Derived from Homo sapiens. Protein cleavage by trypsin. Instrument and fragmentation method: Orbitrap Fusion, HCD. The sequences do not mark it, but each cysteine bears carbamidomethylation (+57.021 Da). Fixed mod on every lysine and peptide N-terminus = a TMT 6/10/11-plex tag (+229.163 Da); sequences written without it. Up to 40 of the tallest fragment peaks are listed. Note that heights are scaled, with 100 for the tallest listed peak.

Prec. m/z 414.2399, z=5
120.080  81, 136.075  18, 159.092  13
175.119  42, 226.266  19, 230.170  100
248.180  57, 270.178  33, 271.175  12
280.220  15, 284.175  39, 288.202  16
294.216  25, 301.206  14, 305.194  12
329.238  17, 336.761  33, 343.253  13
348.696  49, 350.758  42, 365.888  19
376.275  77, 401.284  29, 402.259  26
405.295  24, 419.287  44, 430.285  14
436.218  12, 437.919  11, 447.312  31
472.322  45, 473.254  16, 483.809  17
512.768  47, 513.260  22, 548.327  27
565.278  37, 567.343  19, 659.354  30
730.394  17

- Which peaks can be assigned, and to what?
  175.119 -> y1 +R; 288.202 -> y2 +L; 401.284 -> y3 +L; 472.322 -> y4 +A; 305.194 -> y5^2 +H; 294.216 -> b1^2 +K; 350.758 -> b2^2 +I; 419.287 -> b3^2 +H; 483.809 -> b4^2 +E; 548.327 -> b5^2 +E; 365.888 -> b5^3; 271.175 -> y2-17; 120.080 -> immonium F; 230.170 -> intact tag

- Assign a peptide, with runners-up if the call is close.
  KIHEEFSEHALLR
Confidence in the match: 0.99

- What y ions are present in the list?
  y1, y2, y3, y4 and y5.